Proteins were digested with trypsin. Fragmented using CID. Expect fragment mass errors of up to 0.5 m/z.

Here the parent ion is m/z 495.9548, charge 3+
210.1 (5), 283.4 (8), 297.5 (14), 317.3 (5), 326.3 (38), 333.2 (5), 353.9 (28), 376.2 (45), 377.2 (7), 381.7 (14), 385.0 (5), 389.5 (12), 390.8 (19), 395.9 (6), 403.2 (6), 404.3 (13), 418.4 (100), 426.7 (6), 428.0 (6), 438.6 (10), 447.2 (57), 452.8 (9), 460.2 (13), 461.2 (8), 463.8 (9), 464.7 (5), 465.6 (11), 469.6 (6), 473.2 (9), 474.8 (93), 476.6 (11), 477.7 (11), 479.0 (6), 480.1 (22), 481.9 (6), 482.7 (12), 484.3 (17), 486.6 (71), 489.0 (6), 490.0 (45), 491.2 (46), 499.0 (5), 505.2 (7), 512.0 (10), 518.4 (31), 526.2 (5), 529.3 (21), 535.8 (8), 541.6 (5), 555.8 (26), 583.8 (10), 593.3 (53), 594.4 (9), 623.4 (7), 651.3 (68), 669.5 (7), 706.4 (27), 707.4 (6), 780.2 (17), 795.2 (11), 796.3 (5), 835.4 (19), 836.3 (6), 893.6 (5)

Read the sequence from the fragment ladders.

Precursor neutral mass is 1484.843 Da (m/z 495.9548, charge state 3+).

y-ion ladder, read starting at the C-terminus, from H2O plus a proton (19.018):
y1 376.2: +357.2 = K(+229.16)
y2 491.2: +115.0 = D
y3 651.3: +160.1 = C(+57.02)
y4 780.2: +128.9 = E
y5 893.6: +113.4 = L/I
MH+ - last y ion: 592.2 = an unread stretch

The b-ion series, read from the N-terminus, with a start of 1.007 (one proton):
b2 480.1: +479.1 = a gap (could be H + L/I, or S + Y, after taking off the terminal +229.16, in either order)
b3 593.3: +113.2 = L/I
b4 706.4: +113.1 = L/I
b5 835.4: +129.0 = E
Whole peptide (MH+, less water) minus the last b ion: 632.4 = an unread stretch

These singly charged ions give only part of the sequence: <479.1>LLEC[Carbamidomethyl]DK[TMT6plex]. Mass does not tell L from I, so L stands for either.

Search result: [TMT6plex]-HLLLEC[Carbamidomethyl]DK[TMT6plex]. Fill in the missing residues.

479.1 Da is [TMT6plex]-HL, whose residues add up to 479.306.
Calculated mass 1484.843 Da; observed 1484.843 Da.

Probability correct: 0.99
Fragment ions: 326.3: y3++, 353.9: b4++, 376.2: y1+, 377.2: y1+ M+1, 381.7: y4-H2O++, 390.8: y4++, 418.4: b5++, 447.2: y5++, 473.2: y2-H2O+, 480.1: b2+, 490.0: prec-H2O+++, 491.2: y2+, 555.8: b7++, 593.3: b3+, 594.4: b3+ M+1, 651.3: y3+, 706.4: b4+, 707.4: b4+ M+1, 780.2: y4+, 835.4: b5+, 836.3: b5+ M+1, 893.6: y5+